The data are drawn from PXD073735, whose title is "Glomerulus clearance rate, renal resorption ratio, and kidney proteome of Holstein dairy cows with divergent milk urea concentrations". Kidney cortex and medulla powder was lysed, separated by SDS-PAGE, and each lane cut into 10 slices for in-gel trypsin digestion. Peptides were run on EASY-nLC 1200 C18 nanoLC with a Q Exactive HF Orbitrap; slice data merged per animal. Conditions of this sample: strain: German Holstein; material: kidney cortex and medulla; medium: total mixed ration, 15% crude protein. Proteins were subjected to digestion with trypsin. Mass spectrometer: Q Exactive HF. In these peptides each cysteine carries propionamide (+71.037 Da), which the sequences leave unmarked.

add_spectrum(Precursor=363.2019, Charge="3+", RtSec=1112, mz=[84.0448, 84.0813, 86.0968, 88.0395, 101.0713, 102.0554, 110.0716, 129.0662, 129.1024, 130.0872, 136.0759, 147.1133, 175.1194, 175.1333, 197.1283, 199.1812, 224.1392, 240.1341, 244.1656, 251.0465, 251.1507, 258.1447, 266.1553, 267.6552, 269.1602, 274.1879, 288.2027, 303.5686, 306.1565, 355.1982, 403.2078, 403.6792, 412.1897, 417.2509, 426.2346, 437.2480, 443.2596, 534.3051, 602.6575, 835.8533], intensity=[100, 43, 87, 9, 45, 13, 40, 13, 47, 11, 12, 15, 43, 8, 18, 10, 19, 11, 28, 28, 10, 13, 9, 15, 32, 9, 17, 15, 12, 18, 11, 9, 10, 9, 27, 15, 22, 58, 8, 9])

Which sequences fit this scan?
KEPAQPPAHL
Match probability: 0.99

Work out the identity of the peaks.
imm(E-H2O) 84.0448
imm(K-NH3) 84.0813
imm(L/I) 86.0968
imm(Q) 101.0713
imm(E) 102.0554
imm(H) 110.0716
b2-H2O 240.1341
y2-H2O 251.1507
b2 258.1447
y5++ 267.6552
y2 269.1602
internal-PAH 306.1565
b3 355.1982
internal-PPAH 403.2078
b4 426.2346
y4 437.2480
y5 534.3051

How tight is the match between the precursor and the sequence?
The calculated value is m/z 363.2013, and the resulting error is +1.5 ppm.

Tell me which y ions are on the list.
y2, y4 and y5.